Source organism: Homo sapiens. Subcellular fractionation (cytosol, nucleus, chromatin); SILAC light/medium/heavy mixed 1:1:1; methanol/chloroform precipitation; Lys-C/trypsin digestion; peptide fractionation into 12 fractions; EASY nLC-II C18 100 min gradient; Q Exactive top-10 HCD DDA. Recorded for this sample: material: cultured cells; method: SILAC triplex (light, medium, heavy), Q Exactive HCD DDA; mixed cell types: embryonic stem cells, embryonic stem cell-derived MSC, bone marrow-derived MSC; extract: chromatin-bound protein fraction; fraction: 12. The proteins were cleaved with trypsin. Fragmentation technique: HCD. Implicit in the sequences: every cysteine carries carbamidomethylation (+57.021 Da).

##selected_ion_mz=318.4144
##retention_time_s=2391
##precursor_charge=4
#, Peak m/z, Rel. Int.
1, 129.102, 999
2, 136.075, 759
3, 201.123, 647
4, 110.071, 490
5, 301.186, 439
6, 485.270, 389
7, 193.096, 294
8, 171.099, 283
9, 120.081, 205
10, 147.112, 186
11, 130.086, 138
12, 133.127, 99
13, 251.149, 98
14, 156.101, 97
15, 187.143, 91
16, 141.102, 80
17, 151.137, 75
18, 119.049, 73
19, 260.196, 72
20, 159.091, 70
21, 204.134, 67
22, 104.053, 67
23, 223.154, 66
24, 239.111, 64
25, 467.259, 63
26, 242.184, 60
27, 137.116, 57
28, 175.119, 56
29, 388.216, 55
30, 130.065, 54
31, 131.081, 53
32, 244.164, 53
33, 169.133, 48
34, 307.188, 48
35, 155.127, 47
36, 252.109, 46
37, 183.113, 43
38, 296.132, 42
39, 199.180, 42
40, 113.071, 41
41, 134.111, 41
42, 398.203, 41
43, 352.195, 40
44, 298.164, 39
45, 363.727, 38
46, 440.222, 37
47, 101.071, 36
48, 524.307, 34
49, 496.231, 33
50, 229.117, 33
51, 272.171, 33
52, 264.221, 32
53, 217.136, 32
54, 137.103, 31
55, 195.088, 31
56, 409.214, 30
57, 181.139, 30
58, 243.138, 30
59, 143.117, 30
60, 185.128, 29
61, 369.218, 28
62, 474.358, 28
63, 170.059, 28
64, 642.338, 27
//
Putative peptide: GYGTHLMNHLK
Probability: 0.90
Alternative assignments: none found
Monoisotopic mass: 1269.6288 Da
Error: -0.3 ppm
Matched intensity: 43%
Precursor neutral mass: 1269.628 Da
Order not fixed by the main ion series: G1-T4, H5-L6, M7-H9
Annotation:
imm. M: 104.05
imm. H: 110.07
y1-H2O: 129.10
y1-NH3: 130.09
imm. Y: 136.08
y1: 147.11
a2: 193.10
y2-H2O: 242.18
y2: 260.20
y7 3+: 298.16
internal-THL: 352.20
internal-HLMN: 496.23
y5: 642.34